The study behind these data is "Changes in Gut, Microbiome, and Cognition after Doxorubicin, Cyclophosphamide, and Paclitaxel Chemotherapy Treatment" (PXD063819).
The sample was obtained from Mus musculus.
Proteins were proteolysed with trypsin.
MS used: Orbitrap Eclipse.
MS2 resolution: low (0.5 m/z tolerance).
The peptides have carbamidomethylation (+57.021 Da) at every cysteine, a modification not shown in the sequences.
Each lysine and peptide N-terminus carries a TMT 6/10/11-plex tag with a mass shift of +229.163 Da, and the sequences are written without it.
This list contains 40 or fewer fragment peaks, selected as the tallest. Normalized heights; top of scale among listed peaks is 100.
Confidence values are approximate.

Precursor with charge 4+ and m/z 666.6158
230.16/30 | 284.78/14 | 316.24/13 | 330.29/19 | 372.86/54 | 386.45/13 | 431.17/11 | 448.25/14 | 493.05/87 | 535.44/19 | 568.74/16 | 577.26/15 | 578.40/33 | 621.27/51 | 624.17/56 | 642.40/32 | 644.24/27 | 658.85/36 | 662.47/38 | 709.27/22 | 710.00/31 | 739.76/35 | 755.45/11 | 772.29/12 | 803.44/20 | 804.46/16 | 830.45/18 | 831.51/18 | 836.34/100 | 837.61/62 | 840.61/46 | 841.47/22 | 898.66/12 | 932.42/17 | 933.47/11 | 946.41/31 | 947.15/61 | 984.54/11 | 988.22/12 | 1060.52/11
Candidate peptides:
* RLCLPDFDKQELLECIR (prob. 99%)
Modified residues: only the fixed ones; Molecular formula: C111[13C]8H197N29[15N]2O33S2; Error: +0.0 ppm; Matched intensity: 59%; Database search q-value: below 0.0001; Observed mass: 2662.434 Da; Residues the ladder does not order: L2-C3, P5-D6, F7-D8, C15-I16
Peak annotations: b3 2+ = 330.29 | b1 = 386.45 | y3-NH3 = 431.17 | y3 = 448.25 | b6 2+ = 493.05 | b9 3+ = 535.44 | y4 = 577.26 | b10 3+ = 578.40 | b11 3+ = 621.27 | b8 2+ = 624.17 | b3-NH3 = 642.40 | b12 3+ = 658.85 | prec-H2O 4+ = 662.47 | y9 2+ = 709.27 | b14 3+ = 739.76 | b4-NH3 = 755.45 | b4 = 772.29 | y6 = 803.44 | b16 3+ = 830.45 | y11-H2O 2+ = 831.51 | y11 2+ = 840.61 | y7 = 932.42 | y7 M+1 = 933.47 | y13 2+ = 946.41 | b6 = 984.54 | y8 = 1060.52